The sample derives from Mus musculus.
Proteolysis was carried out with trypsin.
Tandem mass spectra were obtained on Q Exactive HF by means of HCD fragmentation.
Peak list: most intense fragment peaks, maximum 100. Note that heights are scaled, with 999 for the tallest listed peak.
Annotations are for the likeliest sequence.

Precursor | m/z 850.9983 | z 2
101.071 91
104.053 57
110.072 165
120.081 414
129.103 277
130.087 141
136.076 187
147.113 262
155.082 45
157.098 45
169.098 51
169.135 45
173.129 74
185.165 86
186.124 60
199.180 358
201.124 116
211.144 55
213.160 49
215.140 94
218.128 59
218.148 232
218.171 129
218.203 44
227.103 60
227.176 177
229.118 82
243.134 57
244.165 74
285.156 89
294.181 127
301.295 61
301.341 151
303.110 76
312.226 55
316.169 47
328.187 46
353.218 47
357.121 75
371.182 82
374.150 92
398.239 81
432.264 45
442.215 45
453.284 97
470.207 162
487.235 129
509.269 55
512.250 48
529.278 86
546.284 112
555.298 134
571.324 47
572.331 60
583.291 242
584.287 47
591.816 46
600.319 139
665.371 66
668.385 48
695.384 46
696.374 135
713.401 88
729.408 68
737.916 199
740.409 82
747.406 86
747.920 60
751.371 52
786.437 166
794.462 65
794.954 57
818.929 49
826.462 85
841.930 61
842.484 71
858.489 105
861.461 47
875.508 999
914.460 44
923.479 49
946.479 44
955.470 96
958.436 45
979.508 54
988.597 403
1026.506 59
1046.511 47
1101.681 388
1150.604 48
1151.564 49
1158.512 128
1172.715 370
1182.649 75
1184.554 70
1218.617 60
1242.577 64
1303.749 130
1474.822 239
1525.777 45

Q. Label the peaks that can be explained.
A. 147.113 (y1), 294.181 (y2), 509.269 (y4), 665.371 (y5), 875.508 (y7), 988.597 (y8), 1101.681 (y9), 1172.715 (y10), 1303.749 (y11), 1474.822 (y13), 737.916 (y13^2), 794.462 (y14^2), 227.176 (b2), 398.239 (b4), 529.278 (b5), 600.319 (b6), 713.401 (b7), 129.103 (y1-H2O), 130.087 (y1-NH3), 858.489 (y7-NH3), 729.408 (y13-NH3^2), 512.250 (b5-NH3), 583.291 (b6-NH3), 695.384 (b7-H2O), 696.374 (b7-NH3), 199.180 (a2), 842.484 (parent-NH3^2), 211.144 (int. LP), 285.156 (int. IGN), 303.110 (int. GNM), 316.169 (int. MAL), 374.150 (int. GNMA), 101.071 (Imm-Q), 104.053 (Imm-M), 120.081 (Imm-F)

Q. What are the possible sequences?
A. LIGNMALLPLRSQFK
Probability correct: 0.99